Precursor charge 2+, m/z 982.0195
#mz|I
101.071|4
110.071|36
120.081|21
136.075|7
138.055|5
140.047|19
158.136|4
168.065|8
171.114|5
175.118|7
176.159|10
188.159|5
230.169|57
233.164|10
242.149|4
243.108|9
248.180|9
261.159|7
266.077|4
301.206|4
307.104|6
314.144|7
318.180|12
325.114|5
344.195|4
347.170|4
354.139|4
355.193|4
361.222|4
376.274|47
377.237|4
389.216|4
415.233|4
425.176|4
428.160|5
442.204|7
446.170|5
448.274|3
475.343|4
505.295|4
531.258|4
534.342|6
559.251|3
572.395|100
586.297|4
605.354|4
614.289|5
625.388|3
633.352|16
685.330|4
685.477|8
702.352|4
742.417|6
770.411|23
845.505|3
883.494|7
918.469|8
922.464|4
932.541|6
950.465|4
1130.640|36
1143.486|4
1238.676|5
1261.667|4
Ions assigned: y1 = 376.27 | y2 = 475.34 | y3 = 572.40 | y4 = 685.48 | y5 = 845.51 | y6 = 932.54 | y8 = 1130.64 | b2 = 261.16 | b3 = 318.18 | b4 = 389.22 | b8 = 702.35 | b7-NH3 = 614.29 | b8-NH3 = 685.33 | a2 = 233.16 | a4 = 361.22 | int. LG = 171.11 | int. LGA = 242.15 | int. AGN = 243.11 | int. AAGN = 314.14 | int. PTSC[Carbamidomethyl] = 446.17 | int. PTSC[Carbamidomethyl]I = 559.25 | Imm-F = 120.08 | cleaved tag = 230.17
Peptide: FLGAAGNAMPTSC[Carbamidomethyl]IPVK[TMT6plex]
Certainty: 99%
Competing matches: none
Modified residues: carbamidomethylation on C13 and a TMT 6/10/11-plex tag on K17 | Elemental formula: C84[13C]4H144N21[15N]O24S2 | Calculated monoisotopic mass: 1962.0270 Da | Share of listed intensity explained: 57% | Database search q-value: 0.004 | Source protein: UMOD/GP2/OIT3-like D8C domain-containing protein (NEMVEDRAFT_v1g239786, A7RPI5) | Precursor neutral mass: 1962.024 Da | Stretches of unproven order: F1-L2, A5-A8, P10-T11

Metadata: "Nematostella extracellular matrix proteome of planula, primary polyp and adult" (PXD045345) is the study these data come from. The sample material stems from Nematostella vectensis. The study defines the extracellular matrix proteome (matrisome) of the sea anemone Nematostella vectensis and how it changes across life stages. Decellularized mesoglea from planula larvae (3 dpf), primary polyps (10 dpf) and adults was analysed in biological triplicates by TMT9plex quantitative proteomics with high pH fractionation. Recorded for this sample: material: decellularized mesoglea (extracellular matrix). Digestion was done with trypsin. Instrument = Q Exactive.